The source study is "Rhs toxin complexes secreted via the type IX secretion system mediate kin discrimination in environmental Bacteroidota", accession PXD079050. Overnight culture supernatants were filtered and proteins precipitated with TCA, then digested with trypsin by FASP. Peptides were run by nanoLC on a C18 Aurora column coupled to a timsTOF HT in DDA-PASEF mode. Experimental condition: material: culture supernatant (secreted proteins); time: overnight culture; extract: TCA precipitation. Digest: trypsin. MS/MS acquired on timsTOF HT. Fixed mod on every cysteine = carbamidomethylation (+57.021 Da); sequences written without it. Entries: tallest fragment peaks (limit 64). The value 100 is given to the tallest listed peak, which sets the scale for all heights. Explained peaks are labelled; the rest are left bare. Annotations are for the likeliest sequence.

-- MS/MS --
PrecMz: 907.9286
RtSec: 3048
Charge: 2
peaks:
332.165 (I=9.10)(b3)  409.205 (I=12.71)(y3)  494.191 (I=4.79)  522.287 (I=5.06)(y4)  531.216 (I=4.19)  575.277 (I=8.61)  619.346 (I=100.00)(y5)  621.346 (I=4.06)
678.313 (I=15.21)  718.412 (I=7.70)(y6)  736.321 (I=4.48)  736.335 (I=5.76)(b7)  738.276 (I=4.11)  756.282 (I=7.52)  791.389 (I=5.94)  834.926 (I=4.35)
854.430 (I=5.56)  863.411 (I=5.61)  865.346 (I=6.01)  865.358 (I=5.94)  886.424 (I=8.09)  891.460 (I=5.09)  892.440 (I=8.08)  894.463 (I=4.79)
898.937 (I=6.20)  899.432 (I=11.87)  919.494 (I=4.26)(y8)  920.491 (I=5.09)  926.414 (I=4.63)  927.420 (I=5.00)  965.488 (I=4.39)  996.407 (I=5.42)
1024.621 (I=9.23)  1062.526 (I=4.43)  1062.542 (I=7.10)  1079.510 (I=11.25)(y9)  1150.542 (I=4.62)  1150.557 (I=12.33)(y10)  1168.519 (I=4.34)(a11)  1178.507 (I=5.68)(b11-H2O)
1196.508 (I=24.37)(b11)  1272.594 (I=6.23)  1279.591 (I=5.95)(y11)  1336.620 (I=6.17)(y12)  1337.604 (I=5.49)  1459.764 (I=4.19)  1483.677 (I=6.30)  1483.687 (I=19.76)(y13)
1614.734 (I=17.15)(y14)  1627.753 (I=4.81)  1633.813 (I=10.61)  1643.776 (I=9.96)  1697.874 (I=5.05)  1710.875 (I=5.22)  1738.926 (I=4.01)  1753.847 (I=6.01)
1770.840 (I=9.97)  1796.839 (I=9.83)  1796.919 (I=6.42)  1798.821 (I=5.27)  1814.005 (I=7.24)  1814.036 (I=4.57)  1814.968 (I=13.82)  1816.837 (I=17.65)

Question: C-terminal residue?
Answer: Residue: asparagine (N).

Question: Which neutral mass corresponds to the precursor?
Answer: Mass (neutral) 1813.843 Da, computed as (m/z − 1.00728) × 2.

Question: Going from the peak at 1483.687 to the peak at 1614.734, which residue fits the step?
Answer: gap=131.047; residue=methionine (M); residue mass=131.040

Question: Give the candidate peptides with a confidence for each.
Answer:
  SLMFGEACSNVPIFKN(+0.98) - 99%

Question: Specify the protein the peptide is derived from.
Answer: DUF2480 family protein (D1631_17490, A0A3M7L9F6), residues 154 to 169.

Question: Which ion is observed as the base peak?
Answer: The ion y5 accounts for m/z 619.346: the last 5 residues (PIFKN), charge 1+.

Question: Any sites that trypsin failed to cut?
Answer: Missed after K15; count 1.

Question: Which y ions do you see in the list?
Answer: y3, y4, y5, y6, y8, y9, y10, y11, y12, y13 and y14.